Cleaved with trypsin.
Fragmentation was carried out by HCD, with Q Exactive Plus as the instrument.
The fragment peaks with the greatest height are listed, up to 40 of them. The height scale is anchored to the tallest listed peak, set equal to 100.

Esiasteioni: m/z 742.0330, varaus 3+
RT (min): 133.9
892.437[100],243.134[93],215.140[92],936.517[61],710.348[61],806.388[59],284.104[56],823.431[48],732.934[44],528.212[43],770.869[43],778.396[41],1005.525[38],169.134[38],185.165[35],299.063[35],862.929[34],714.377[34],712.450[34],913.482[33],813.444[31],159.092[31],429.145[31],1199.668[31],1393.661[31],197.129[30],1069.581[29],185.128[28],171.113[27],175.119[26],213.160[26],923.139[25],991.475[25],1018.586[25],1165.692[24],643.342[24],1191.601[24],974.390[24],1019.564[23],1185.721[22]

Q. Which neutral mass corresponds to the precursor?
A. From (m/z − 1.00728) × 3 we get 2223.077 Da.

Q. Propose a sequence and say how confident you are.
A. LEEQLAFSDWINSNLGHDK[+8.0142]
Estimated probability: 99%

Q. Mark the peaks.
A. 159.092: Imm-W, 215.140: a2+, 243.134: b2+, 770.869: y13++, 778.396: y7+, 806.388: y14++, 862.929: y15++, 892.437: y8+, 991.475: y17++, 1005.525: y9+, 1191.601: y10+, 1393.661: y12+